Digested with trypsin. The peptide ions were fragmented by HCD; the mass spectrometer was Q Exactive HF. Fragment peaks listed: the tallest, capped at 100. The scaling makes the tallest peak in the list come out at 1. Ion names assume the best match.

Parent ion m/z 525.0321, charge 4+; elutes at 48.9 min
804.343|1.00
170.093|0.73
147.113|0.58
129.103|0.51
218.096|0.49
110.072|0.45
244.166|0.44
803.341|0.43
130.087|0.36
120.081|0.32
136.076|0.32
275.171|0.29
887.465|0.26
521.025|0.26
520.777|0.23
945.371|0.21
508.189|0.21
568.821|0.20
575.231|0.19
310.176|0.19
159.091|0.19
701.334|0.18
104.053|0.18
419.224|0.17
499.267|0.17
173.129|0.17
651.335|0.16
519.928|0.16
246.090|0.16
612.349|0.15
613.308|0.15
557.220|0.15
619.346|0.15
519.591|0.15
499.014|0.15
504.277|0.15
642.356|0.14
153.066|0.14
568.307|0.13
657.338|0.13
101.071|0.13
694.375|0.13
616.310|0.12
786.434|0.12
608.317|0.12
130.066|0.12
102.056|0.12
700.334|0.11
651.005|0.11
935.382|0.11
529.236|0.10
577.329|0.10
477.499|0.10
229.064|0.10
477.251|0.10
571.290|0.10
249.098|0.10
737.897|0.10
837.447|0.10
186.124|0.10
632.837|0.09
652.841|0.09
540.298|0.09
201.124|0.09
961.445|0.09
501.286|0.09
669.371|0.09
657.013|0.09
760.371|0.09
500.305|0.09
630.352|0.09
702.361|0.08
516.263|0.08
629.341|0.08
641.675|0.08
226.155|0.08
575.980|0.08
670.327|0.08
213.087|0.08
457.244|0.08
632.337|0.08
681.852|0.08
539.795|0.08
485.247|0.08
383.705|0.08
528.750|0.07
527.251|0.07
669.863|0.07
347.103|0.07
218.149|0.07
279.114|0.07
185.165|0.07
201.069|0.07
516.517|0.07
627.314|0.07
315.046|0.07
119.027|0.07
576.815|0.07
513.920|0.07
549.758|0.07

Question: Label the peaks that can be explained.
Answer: 147.113 = y1 | 218.149 = y2 | 275.171 = y3 | 500.305 = y9++ | 568.821 = y10++ | 612.349 = y11++ | 669.371 = y12++ | 485.247 = b4 | 613.308 = b5 | 760.371 = b6 | 961.445 = b8 | 549.758 = b9++ | 670.327 = b11++ | 608.317 = b15+++ | 627.314 = b16+++ | 651.005 = b17+++ | 129.103 = y1-H2O | 130.087 = y1-NH3 | 201.124 = y2-NH3 | 186.124 = a2 | 520.777 = p-NH3++++ | 499.267 = VRDQ internal | 101.071 = immonium Q | 110.072 = immonium H | 120.081 = immonium F | 521.025 = p-NH3++++ isotope | 651.335 = b17+++ isotope

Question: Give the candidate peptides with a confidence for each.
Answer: NVRDQFNSHIQLVRN[Deamidated]GAK
Probability correct: 95%